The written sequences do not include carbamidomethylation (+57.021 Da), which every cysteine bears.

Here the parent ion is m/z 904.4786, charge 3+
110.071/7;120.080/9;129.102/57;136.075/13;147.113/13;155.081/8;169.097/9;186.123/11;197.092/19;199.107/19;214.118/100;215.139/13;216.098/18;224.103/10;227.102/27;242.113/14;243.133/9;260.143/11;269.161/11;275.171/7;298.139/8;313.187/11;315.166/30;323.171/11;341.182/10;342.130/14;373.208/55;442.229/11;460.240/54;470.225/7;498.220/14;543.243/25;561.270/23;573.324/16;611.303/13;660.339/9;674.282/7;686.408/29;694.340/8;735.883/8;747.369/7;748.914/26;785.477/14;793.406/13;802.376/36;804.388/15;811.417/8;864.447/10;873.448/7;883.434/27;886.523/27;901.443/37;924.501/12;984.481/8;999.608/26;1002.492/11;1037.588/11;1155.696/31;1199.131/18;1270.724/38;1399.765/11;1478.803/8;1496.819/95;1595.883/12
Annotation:
  129.102 y1-H2O
  147.113 y1
  155.081 internal PG
  186.123 a2
  197.092 b2-NH3
  199.107 internal TP
  214.118 b2
  215.139 internal LT
  216.098 internal NT
  224.103 internal PGS-H2O
  227.102 internal PE
  242.113 internal PGS
  260.143 internal MK
  298.139 b3-NH3
  315.166 b3
  341.182 internal PGSV
  342.130 internal PEN[Deamidated]
  373.208 y3
  442.229 y4-H2O
  460.240 y4
  498.220 internal PEN[Deamidated]GV
  543.243 internal PGSVSD
  573.324 y5
  611.303 internal PEN[Deamidated]GVL
  686.408 y6
  748.914 y14(2+)
  785.477 y7
  886.523 y8
  999.608 y9
  1155.696 y11
  1199.131 y23(2+)
  1270.724 y12
  1399.765 y13
  1478.803 y14-H2O
  1496.819 y14
  1595.883 y15
Shortlist:
1. VNTPGSVSDMKVPEN[Deamidated]GVLTVLISPEK	confident, 99%
Mods: deamidation on N15 | Elemental formula: C118H199N29O41S | Intensity explained: 72% | Bonds covered: 15 of 25 | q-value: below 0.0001 | Order taken from the database: V1-N2, P4-K11, G16-V17, P24-E25

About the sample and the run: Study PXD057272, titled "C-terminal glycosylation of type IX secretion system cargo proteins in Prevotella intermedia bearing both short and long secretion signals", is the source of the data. organism=Prevotella intermedia ATCC 25611 = DSM 20706. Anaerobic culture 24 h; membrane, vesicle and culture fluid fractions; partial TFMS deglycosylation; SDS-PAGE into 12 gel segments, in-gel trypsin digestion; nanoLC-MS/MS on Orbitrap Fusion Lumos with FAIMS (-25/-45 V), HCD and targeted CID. Experimental condition: strain: ATCC 25611; medium: brain-heart infusion and tryptic soy broth with hemin, vitamin K and cysteine; time: 24 h growth. enzyme=trypsin. Recorded on Orbitrap Fusion Lumos.